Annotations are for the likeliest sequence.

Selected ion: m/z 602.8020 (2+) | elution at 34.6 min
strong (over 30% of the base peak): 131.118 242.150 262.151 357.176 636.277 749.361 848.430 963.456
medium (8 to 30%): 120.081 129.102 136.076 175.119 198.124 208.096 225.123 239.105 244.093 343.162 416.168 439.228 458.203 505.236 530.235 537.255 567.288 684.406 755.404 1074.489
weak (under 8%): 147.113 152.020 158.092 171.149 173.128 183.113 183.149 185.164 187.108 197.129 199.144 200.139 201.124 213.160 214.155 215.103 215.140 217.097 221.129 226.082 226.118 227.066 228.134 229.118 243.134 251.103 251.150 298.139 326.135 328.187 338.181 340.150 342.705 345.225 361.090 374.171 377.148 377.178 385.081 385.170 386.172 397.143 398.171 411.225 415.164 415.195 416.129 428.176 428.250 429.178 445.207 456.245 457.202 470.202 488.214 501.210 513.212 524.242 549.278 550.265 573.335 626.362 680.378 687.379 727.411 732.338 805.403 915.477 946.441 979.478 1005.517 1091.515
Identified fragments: 175.119 y1 +R, 262.151 y2 +S, 377.178 y3 +D, 505.236 y4 +Q, 636.277 y5 +M, 749.361 y6 +L, 848.430 y7 +V, 963.456 y8 +D, 1091.515 y9 +Q, 242.150 b2 +LQ, 357.176 b3 +D, 456.245 b4 +V, 158.092 y1-NH3, 488.214 y4-NH3, 732.338 y6-NH3, 1074.489 y9-NH3, 537.255 y9-H2O++, 225.123 b2-NH3, 340.150 b3-NH3, 214.155 a2, 428.250 a4, 185.164 int(VL-CO), 187.108 int(DV-CO), 213.160 int(VL), 215.103 int(DV), 244.093 int(QD), 328.187 int(DVL), 343.162 int(QDV)
ID: LQDVLMQDSR, probability 99%
Modifications: none; Formula: C49H85N15O18S; Calculated mass: 1203.5918 Da; Backbone bonds with an ion: 9 of 9; Organism: Homo sapiens

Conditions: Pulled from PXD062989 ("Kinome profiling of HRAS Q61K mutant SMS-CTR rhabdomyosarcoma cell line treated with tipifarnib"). The sample was taken from Homo sapiens. Protein digestion was performed with trypsin. MS2 spectra: HCD, acquired on Q Exactive HF.